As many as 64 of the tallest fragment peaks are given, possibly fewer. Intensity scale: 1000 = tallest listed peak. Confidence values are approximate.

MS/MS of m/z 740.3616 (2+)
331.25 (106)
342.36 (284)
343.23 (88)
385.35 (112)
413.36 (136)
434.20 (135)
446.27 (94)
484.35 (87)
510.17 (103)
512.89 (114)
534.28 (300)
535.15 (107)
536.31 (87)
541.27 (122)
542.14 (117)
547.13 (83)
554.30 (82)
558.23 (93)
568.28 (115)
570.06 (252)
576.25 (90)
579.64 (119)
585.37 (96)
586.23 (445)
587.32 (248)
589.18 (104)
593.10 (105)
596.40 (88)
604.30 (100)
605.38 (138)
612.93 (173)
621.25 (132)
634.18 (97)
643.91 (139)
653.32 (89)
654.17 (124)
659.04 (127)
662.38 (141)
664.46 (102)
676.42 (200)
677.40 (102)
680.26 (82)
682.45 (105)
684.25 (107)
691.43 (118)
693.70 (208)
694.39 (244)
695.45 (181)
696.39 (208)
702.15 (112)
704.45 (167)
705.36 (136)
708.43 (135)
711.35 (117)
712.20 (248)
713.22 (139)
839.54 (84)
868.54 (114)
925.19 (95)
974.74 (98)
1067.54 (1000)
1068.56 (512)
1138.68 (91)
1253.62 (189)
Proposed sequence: LLDAPMYTEDGVR (confidence 0.99)
Modified residues: none
Precursor error: +0.8 ppm
Explained intensity: 34%
Bonds covered: 7 of 12
Source protein: CHAT domain-containing protein (TCDM_07956, V5D9G5)
Organism: Trypanosoma cruzi
Neutral mass: 1478.709 Da
Assigned peaks: 331.25 = y3; 446.27 = y4; 676.42 = y6; 839.54 = y7; 1067.54 = y9; 534.28 = y9 2+; 1138.68 = y10; 570.06 = y10 2+; 1253.62 = y11; 342.36 = b3; 413.36 = b4; 385.35 = a4; 677.40 = y6 iso1; 1068.56 = y9 iso1

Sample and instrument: The sample was obtained from Trypanosoma cruzi Dm28c. The sample: strain: Dm28c; genotype: wild type. The protease used was trypsin. The mass spectrometer was LTQ Orbitrap XL ETD. MS2 resolution: low (0.5 m/z tolerance).